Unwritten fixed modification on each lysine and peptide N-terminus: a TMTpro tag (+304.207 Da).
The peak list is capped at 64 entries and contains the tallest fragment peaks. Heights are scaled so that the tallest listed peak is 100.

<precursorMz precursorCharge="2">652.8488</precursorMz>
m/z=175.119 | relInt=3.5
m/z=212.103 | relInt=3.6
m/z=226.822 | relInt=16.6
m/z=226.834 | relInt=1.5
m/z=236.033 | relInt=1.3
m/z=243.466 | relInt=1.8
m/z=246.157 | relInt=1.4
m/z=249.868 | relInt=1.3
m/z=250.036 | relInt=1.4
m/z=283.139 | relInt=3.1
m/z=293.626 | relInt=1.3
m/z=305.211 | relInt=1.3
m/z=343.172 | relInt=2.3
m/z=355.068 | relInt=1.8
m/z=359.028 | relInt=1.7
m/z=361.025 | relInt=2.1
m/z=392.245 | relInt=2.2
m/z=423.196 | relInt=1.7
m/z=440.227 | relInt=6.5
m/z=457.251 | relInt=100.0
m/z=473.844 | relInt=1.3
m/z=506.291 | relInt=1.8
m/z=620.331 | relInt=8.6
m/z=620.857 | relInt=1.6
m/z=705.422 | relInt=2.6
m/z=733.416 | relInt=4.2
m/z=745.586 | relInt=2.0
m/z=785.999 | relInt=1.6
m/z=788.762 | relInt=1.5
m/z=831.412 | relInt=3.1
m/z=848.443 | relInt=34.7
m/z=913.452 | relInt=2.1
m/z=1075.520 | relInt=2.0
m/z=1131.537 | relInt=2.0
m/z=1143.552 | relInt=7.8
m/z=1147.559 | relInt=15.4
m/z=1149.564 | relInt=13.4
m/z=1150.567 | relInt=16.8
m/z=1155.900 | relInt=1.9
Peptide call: SNNIDPNAR (prob. 0.99)
Modifications: only the fixed ones | Calculated monoisotopic mass: 1303.6805 Da | Mass error: +1.9 ppm | Matched intensity: 64% | Bond coverage: 7 of 8 | Precursor neutral mass: 1303.683 Da | Residues whose order the peaks leave open: P6-N7
Identified fragments: 175.119 y1; 212.103 int(PN); 246.157 y2; 283.139 int(PNA); 305.211 cleaved tag; 343.172 y3-NH3; 392.245 b1; 440.227 y4-NH3; 457.251 y4; 506.291 b2; 620.331 b3; 705.422 a4; 733.416 b4; 831.412 b5-NH3; 848.443 b5; 913.452 y8

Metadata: enzyme=trypsin. Spectra were acquired on Orbitrap Fusion Lumos.